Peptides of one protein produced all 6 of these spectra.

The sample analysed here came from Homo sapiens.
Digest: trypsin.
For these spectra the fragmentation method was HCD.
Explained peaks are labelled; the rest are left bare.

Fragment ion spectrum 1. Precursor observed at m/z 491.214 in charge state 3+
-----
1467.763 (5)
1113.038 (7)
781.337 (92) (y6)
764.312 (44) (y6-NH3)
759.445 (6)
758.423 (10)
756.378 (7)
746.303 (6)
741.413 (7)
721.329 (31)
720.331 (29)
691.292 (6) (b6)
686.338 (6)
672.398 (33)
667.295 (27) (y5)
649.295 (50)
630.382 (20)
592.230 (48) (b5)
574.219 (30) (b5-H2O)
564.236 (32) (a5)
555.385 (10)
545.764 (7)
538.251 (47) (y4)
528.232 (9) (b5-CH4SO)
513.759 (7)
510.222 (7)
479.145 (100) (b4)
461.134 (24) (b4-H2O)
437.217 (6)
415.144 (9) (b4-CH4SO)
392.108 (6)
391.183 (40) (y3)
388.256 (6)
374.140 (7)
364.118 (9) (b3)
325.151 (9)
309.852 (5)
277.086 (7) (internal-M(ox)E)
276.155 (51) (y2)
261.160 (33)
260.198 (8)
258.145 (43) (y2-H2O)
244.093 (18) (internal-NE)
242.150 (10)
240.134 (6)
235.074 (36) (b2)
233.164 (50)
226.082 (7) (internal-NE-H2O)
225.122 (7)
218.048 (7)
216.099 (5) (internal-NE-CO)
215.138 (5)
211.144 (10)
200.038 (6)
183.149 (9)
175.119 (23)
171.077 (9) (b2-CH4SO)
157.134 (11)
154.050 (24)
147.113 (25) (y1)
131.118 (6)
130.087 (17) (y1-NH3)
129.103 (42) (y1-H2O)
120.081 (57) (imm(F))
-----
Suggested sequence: SM(ox)EDLVNEFDEK (confidence 0.99)

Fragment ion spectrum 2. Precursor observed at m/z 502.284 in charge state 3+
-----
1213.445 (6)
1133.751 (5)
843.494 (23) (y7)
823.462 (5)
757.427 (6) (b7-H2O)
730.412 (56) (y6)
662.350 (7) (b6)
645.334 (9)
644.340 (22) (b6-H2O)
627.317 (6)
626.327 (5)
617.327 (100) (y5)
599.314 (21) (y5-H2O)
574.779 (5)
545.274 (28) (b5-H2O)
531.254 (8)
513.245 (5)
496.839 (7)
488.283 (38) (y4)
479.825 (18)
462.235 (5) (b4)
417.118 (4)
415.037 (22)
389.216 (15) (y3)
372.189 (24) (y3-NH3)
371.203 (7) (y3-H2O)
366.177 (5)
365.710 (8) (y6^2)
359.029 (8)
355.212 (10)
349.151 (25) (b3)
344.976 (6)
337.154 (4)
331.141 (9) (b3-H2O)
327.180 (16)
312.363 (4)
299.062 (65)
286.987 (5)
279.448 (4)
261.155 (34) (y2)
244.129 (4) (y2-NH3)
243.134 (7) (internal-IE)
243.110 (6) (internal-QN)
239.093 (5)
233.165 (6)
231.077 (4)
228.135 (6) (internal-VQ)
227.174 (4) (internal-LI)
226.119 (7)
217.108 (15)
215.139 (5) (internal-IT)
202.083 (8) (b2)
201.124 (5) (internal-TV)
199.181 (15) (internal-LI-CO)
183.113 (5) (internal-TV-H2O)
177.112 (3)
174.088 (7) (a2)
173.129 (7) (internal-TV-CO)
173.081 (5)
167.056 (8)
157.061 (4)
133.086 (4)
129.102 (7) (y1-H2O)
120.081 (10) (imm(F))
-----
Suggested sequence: NSFITVLIEVQNK (confidence 0.99)

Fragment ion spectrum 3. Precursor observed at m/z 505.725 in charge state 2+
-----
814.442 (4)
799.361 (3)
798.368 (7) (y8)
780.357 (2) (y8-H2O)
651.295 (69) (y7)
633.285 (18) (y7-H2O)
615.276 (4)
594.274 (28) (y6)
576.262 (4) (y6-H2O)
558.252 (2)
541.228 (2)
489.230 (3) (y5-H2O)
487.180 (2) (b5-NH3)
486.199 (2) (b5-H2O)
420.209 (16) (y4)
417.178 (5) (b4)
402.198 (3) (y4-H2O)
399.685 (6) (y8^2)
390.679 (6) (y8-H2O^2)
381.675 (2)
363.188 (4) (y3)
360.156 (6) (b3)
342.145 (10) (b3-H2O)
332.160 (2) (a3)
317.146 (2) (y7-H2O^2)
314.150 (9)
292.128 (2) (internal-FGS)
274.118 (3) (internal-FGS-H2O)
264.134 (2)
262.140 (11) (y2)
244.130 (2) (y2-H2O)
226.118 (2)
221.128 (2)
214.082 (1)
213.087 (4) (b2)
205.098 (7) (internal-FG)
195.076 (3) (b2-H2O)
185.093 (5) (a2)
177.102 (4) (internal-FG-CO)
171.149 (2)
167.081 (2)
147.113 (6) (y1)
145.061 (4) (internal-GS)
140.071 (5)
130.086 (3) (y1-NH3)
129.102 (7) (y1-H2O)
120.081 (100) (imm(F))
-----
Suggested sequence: (pyro)-QTFGSSGTDK (confidence 0.99)

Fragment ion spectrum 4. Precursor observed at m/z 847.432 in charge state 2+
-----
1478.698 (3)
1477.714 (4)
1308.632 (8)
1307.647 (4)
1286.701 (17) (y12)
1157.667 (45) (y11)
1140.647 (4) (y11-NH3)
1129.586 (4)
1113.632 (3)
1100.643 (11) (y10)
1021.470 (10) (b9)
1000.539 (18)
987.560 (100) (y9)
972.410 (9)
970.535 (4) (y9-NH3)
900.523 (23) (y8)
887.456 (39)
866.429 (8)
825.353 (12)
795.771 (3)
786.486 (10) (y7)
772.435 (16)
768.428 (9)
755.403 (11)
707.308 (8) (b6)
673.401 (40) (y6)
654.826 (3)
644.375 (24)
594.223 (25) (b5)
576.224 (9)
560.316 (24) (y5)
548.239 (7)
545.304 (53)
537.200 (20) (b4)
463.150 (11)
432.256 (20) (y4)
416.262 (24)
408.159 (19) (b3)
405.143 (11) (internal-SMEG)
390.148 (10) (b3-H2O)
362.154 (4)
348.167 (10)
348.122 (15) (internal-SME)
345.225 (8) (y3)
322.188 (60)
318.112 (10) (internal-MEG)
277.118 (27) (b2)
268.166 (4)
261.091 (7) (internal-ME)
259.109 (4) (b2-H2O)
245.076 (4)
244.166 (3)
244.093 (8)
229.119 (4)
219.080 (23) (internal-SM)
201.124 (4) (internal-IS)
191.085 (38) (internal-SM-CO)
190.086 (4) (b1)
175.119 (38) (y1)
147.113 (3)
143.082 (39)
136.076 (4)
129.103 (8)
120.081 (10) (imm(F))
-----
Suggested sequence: (ac)-FSMEGISNILQSGIR (confidence 0.99)

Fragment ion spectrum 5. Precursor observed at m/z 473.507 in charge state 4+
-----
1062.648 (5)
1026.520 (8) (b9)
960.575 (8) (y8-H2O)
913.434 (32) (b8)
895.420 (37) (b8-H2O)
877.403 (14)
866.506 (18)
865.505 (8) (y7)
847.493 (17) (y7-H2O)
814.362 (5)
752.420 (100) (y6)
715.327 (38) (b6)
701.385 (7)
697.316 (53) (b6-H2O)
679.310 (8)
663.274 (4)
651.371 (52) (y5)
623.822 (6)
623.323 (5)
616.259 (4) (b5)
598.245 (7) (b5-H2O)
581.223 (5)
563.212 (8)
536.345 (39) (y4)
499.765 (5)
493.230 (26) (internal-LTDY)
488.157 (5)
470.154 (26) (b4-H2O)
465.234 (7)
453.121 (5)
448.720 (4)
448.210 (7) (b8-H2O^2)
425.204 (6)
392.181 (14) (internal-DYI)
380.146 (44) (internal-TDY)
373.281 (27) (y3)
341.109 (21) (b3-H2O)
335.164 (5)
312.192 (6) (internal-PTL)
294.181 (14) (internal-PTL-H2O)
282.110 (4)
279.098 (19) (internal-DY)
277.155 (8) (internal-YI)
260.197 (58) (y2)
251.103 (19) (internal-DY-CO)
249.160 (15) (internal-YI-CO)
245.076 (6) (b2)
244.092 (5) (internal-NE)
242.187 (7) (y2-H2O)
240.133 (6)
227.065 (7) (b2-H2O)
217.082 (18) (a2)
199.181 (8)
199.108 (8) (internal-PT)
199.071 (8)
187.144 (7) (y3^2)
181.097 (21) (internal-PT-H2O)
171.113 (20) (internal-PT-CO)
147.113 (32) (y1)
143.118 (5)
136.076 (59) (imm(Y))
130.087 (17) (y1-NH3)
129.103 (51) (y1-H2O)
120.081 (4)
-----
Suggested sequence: EDNEKVPTLLTDYILK (confidence 0.99)

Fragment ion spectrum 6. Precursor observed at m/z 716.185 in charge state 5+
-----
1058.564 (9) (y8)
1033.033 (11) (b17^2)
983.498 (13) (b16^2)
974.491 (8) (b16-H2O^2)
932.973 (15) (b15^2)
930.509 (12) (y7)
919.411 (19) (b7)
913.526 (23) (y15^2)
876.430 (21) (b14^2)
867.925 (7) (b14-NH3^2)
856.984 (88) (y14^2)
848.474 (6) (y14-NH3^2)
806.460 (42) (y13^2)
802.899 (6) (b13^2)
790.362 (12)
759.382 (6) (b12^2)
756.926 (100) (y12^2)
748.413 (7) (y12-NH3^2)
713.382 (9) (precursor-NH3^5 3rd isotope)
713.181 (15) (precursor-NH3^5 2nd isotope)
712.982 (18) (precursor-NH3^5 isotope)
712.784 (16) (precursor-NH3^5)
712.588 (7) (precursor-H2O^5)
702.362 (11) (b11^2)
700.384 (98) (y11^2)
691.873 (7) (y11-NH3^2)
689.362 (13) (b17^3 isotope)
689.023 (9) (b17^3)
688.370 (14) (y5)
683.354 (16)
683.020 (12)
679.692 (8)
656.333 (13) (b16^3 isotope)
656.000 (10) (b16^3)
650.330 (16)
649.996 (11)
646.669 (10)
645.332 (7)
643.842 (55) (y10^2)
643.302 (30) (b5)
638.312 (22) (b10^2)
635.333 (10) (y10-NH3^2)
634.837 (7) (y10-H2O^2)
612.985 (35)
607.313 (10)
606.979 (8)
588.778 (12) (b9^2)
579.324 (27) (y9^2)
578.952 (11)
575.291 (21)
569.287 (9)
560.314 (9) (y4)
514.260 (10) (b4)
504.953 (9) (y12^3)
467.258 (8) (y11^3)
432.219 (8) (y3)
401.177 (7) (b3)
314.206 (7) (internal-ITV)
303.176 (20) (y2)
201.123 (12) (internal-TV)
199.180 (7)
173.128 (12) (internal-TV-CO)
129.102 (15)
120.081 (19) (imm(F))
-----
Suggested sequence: RDELEFEKEVKNSFITVLIEVQNKQKEQR (confidence 0.99)

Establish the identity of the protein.
Fasciculation and elongation protein zeta-1 (FEZ1, Q99689).

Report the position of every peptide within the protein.
SMEDLVNEFDEK (58-69), RDELEFEKEVKNSFITVLIEVQNKQKEQR (257-285), NSFITVLIEVQNK (268-280), FSMEGISNILQSGIR (315-329), QTFGSSGTDK (330-339), EDNEKVPTLLTDYILK (372-387).

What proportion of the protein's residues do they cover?
82 of 392 residues; coverage 21%.